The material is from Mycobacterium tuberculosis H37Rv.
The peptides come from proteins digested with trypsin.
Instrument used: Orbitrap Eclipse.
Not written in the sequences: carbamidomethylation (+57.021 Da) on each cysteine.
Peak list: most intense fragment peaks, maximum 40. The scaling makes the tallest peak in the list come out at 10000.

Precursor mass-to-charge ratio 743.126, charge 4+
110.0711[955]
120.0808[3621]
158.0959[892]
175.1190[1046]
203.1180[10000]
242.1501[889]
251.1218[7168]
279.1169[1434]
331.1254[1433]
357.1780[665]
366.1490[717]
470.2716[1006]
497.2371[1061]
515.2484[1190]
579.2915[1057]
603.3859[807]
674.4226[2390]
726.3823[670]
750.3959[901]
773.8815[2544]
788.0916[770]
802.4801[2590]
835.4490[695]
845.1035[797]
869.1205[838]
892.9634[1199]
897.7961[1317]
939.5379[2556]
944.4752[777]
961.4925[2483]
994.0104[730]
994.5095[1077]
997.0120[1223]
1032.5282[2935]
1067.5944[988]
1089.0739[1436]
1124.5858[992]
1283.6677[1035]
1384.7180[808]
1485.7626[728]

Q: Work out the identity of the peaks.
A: 175.1190: y1 +R, 603.3859: y5, 674.4226: y6 +A, 802.4801: y7 +Q, 939.5379: y8 +H, 470.2716: y8^2+, 1067.5944: y9 +Q, 1283.6677: y11 +SE, 1384.7180: y12 +T, 1485.7626: y13 +T, 835.4490: y15^2+ +AL, 892.9634: y16^2+ +D, 961.4925: y17^2+ +H, 997.0120: y18^2+ +A, 1032.5282: y19^2+ +A, 1089.0739: y20^2+ +I, 726.3823: y20^3+, 1124.5858: y21^2+ +A, 845.1035: y24^3+ +GDL, 897.7961: y26^3+ +SA, 279.1169: b2 +FM, 366.1490: b3 +S, 251.1218: a2, 331.1254: internal SAGD, 357.1780: internal AGDL, 110.0711: imm. H, 120.0808: imm. F

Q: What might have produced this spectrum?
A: FMSAGDLAIAAHDALTTSEQHQATTILR
Certainty: near certain